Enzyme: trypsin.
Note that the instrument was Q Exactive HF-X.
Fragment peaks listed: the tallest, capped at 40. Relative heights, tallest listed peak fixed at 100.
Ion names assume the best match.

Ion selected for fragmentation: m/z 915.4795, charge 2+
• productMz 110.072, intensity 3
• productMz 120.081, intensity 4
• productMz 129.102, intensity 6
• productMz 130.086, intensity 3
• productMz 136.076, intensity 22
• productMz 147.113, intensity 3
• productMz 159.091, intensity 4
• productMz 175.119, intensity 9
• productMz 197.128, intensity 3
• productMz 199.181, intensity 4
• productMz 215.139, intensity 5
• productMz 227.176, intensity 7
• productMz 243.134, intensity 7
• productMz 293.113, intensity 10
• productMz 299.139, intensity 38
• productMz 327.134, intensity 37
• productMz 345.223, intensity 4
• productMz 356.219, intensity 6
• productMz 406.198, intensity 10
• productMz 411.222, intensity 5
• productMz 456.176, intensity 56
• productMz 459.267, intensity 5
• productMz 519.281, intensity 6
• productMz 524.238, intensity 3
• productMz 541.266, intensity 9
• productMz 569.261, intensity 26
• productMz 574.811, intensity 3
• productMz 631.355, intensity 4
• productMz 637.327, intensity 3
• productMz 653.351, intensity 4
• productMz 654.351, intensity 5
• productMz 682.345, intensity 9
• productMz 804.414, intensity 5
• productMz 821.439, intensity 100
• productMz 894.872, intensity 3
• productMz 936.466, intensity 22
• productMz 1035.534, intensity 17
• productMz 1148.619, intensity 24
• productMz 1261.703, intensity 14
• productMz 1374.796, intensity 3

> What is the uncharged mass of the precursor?
Taking the proton mass 1.00728 off the m/z and then multiplying by 2 gives 1828.944 Da.

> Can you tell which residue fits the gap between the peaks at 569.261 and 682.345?
Observed difference: 113.084. Matching residue: leucine or isoleucine (L/I). Residue mass: 113.084.

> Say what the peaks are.
110.072 -> imm(H) | 136.076 -> imm(Y) | 175.119 -> y1 | 199.181 -> int II-CO | 215.139 -> int EI-CO | 227.176 -> int II | 243.134 -> int EI | 293.113 -> int YE | 299.139 -> a2 | 327.134 -> b2 | 345.223 -> y3 | 356.219 -> int EII | 406.198 -> int YEI | 411.222 -> y7^2 | 456.176 -> b3 | 459.267 -> y4 | 519.281 -> int YEII | 541.266 -> a4 | 569.261 -> b4 | 574.811 -> y10^2 | 631.355 -> y11^2 | 653.351 -> y5 | 654.351 -> a5 | 682.345 -> b5 | 804.414 -> y7-NH3 | 821.439 -> y7 | 936.466 -> y8 | 1035.534 -> y9 | 1148.619 -> y10 | 1261.703 -> y11 | 1374.796 -> y12

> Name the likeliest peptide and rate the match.
YYEIILVDPAH(cam)NAVR (prob. 0.90)

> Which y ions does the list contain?
y1, y3, y4, y5, y7, y8, y9, y10, y11 and y12.

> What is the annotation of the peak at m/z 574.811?
The annotation at m/z 574.811 is y10^2, which stands for the last 10 residues (LVDPAHNAVR), charge 2+.